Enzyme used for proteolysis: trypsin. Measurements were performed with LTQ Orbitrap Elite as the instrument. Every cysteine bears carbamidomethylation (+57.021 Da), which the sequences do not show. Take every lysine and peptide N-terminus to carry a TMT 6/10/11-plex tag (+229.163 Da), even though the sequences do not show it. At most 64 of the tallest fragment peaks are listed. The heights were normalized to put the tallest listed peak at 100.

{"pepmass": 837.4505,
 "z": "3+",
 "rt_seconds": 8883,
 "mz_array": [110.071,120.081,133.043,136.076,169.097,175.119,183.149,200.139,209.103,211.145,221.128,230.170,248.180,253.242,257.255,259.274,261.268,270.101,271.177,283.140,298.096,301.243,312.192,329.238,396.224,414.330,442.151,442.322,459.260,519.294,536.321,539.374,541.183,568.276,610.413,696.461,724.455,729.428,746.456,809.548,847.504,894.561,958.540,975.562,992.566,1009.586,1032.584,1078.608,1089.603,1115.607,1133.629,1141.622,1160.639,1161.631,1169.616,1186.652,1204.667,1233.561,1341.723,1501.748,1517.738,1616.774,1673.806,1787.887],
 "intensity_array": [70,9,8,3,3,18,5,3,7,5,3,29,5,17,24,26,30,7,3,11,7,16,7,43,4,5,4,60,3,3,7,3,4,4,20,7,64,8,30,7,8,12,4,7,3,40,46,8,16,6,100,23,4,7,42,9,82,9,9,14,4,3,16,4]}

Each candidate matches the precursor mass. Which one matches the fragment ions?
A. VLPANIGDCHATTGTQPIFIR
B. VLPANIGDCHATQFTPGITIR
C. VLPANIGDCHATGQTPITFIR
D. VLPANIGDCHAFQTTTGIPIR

C = VLPANIGDCHATGQTPITFIR.

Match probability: 99%
Matched peaks:
  1133.629 y10
  1204.667 y11
  110.071 H immonium
  724.455 b5
  442.322 b2
  1032.584 y9
  329.238 b1
  1169.616 b9
  1009.586 b8
  746.456 y6
  230.170 cleaved tag
  1141.622 a9
  610.413 b4
  175.119 y1
  1673.806 y15
  301.243 a1
  1501.748 y13
  894.561 b7
  283.140 internal-PAN
  1341.723 y12
  1186.652 y11-H2O
  120.081 F immonium
  133.043 C(cam) immonium
  847.504 y7
  729.428 y6-NH3
  975.562 y8
  696.461 a5
  209.103 internal-HA
  312.192 internal-TPI
  298.096 internal-CH
  536.321 y4
  270.101 internal-CH-CO
  183.149 internal-LP-CO
  414.330 a2
  211.145 internal-LP
  568.276 internal-PANIGD
  396.224 internal-LPAN
  958.540 y8-NH3
  459.260 internal-PITF
  519.294 y4-NH3
  169.097 internal-PA
  1616.774 y14
  992.566 b8-NH3
  539.374 b3
  271.177 y2-NH3